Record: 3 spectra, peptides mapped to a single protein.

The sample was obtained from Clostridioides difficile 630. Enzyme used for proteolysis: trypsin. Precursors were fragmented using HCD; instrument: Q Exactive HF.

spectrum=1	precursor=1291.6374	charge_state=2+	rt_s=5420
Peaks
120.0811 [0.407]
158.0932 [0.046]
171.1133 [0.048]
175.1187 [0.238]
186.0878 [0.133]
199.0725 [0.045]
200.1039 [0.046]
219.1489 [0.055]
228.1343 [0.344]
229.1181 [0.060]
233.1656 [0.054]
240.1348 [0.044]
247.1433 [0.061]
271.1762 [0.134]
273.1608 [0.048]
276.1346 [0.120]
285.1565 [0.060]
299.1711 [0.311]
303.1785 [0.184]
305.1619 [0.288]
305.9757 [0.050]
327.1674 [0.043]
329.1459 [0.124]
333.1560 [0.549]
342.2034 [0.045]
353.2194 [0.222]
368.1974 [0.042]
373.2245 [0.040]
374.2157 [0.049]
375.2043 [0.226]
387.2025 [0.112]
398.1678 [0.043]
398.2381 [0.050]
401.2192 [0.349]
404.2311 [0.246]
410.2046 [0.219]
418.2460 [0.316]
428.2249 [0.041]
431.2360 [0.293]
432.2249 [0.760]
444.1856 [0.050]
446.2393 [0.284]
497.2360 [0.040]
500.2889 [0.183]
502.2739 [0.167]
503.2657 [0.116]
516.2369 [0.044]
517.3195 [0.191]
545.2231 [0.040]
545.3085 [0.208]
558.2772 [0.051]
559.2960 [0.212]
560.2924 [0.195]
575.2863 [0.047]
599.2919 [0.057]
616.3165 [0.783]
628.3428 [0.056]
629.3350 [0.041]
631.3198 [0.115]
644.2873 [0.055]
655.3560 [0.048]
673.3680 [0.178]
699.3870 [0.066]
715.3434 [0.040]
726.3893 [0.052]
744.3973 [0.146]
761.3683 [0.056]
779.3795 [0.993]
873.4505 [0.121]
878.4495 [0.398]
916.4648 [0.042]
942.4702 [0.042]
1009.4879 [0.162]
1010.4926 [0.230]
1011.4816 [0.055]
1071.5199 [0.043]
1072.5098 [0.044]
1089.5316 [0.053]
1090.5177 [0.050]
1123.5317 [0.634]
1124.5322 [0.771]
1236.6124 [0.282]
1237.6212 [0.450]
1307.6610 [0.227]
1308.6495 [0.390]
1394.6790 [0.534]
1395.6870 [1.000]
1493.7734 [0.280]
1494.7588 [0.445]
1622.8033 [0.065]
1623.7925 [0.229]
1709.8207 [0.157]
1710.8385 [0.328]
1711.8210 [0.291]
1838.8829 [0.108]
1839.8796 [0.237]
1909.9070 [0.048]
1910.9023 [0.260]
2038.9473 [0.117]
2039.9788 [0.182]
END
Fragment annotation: 175.12 y(1) | 303.18 y(3) | 374.22 y(4) | 431.24 y(5) | 502.27 y(6) | 559.30 y(7) | 616.32 y(8) | 779.38 y(9) | 878.45 y(10) | 1009.49 y(11) | 1123.53 y(12) | 1236.61 y(13) | 1307.66 y(14) | 1394.68 y(15) | 1622.80 y(17) | 1709.82 y(18) | 1838.88 y(19) | 1909.91 y(20) | 171.11 b(2) | 228.13 b(3) | 299.17 b(4) | 446.24 b(5) | 545.31 b(6) | 673.37 b(7) | 744.40 b(8) | 873.45 b(9) | 1089.53 b(11) | 158.09 y(1)-NH3 | 599.29 y(8)-NH3 | 1010.49 y(21)-H2O^2 | 428.22 b(5)-H2O | 655.36 b(7)-H2O | 726.39 b(8)-H2O | 942.47 b(10)-H2O | 1071.52 b(11)-H2O | 271.18 a(4) | 418.25 a(5) | 186.09 internal GGA | 200.10 internal QA | 219.15 internal FV-CO | 229.12 internal EV | 247.14 internal FV | 276.13 internal GAF | 329.15 internal QAE | 333.16 internal GGAF | 375.20 internal FVQ | 120.08 imm F | 1124.53 y(12) 13C | 1839.88 y(19) 13C
Best hit: IGGAFVQAESEVSAINMVYGGAGAGAR
Confidence: confident

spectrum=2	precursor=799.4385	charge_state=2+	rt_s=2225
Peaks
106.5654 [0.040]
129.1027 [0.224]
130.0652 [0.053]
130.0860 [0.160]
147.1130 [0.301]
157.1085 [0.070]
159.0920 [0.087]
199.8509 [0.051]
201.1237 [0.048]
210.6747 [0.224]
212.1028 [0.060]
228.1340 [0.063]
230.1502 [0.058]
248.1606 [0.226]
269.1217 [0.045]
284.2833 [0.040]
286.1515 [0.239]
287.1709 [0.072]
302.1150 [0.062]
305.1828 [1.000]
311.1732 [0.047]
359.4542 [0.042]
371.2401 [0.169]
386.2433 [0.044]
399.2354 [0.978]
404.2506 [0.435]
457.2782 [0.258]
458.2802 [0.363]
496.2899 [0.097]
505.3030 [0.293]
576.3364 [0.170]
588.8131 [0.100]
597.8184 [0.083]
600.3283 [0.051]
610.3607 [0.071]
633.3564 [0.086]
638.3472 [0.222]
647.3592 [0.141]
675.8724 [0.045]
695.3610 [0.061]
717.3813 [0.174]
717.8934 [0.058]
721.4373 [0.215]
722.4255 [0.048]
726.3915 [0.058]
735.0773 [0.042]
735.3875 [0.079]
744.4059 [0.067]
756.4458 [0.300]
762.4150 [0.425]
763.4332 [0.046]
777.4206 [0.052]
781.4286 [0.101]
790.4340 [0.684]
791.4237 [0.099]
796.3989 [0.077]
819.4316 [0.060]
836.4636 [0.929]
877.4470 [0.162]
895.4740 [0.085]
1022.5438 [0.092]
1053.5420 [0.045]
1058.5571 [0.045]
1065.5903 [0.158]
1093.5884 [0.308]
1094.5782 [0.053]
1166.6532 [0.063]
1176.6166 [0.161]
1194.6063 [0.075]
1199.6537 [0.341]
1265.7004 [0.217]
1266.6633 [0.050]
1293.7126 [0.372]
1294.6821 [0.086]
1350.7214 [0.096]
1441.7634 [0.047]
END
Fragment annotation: 147.11 y(1) | 248.16 y(2) | 305.18 y(3) | 404.25 y(4) | 505.30 y(5) | 576.34 y(6) | 762.42 y(7) | 877.45 y(8) | 1199.65 y(11) | 600.33 y(11)^2 | 1441.76 y(13) | 286.15 b(2) | 399.24 b(3) | 496.29 b(4) | 721.44 b(6) | 836.46 b(7) | 1022.54 b(8) | 1093.59 b(9) | 597.82 b(10)^2 | 1293.71 b(11) | 647.36 b(11)^2 | 1350.72 b(12) | 726.39 b(13)^2 | 129.10 y(1)-H2O | 130.09 y(1)-NH3 | 230.15 y(2)-H2O | 287.17 y(3)-H2O | 386.24 y(4)-H2O | 744.41 y(7)-H2O | 269.12 b(2)-NH3 | 819.43 b(7)-NH3 | 1176.62 b(10)-H2O | 588.81 b(10)-H2O^2 | 638.35 b(11)-H2O^2 | 717.38 b(13)-H2O^2 | 371.24 a(3) | 1065.59 a(9) | 1265.70 a(11) | 790.43 prec-H2O^2 | 201.12 internal TV | 302.12 internal DW | 159.09 imm W
Best hit: RELPPKDWATVGTK
Confidence: confident

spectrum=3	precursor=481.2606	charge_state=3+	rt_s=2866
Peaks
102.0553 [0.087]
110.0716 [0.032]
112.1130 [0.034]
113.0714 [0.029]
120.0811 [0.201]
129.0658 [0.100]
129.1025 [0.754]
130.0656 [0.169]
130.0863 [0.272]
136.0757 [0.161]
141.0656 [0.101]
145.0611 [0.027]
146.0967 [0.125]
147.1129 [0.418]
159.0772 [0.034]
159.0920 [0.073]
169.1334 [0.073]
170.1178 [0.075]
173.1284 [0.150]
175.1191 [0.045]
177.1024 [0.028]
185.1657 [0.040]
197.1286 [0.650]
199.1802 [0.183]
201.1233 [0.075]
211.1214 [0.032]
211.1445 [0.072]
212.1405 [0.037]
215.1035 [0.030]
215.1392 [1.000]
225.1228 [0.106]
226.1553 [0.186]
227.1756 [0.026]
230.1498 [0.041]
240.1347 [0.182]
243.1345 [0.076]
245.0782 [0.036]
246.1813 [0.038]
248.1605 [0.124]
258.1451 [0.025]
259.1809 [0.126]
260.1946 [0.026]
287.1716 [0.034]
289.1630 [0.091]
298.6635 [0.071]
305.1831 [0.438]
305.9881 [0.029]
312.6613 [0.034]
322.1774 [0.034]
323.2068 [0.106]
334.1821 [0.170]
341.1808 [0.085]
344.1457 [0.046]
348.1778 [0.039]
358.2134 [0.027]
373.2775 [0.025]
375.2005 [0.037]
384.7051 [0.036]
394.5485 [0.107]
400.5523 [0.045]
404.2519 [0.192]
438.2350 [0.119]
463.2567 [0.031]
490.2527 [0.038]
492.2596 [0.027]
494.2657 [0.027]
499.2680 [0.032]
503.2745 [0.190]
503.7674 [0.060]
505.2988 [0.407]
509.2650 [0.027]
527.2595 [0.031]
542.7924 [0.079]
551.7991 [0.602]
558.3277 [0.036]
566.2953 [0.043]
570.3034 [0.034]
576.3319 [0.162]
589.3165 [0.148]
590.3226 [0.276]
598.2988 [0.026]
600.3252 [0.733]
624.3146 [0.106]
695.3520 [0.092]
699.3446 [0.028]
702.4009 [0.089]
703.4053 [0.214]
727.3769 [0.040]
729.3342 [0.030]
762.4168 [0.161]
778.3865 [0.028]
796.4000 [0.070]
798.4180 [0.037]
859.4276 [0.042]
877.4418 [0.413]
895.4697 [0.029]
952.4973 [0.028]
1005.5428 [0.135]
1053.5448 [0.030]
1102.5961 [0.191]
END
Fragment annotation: 147.11 y(1) | 248.16 y(2) | 305.18 y(3) | 404.25 y(4) | 505.30 y(5) | 576.33 y(6) | 762.42 y(7) | 877.44 y(8) | 1005.54 y(9) | 503.27 y(9)^2 | 1102.60 y(10) | 551.80 y(10)^2 | 600.33 y(11)^2 | 400.55 y(11)^3 | 243.13 b(2) | 129.10 y(1)-H2O | 130.09 y(1)-NH3 | 230.15 y(2)-H2O | 287.17 y(3)-H2O | 558.33 y(6)-H2O | 859.43 y(8)-H2O | 494.27 y(9)-H2O^2 | 542.79 y(10)-H2O^2 | 225.12 b(2)-H2O | 322.18 b(3)-H2O | 102.06 a(1) | 215.14 a(2) | 141.07 internal GT-H2O | 159.08 internal GT | 173.13 internal TV-CO | 201.12 internal TV | 211.14 internal LP | 226.16 internal PK | 323.21 internal PPK | 341.18 internal PKD | 438.24 internal PPKD | 527.26 internal PKDW | 598.30 internal PKDWA | 624.31 internal PPKDW | 695.35 internal PPKDWA | 699.34 internal PKDWAT | 159.09 imm W
Best hit: ELPPKDWATVGTK
Confidence: confident
Apparently also in the isolation window: GSLIVDEVK (2+, m/z 480.27): 145.06 b(2) | 246.18 y(2) | 258.15 b(3) | 490.25 y(4) | 589.32 y(5) | 702.40 y(6)

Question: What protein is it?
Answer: Ferredoxin/flavodoxin oxidoreductase,alpha subunit (CD630_01160, Q18CK8).

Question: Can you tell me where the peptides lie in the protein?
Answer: IGGAFVQAESEVSAINMVYGGAGAGAR (46-72), RELPPKDWATVGTK (188-201), ELPPKDWATVGTK (189-201).

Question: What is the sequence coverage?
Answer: The protein has 359 residues and they cover 41 of them (11%).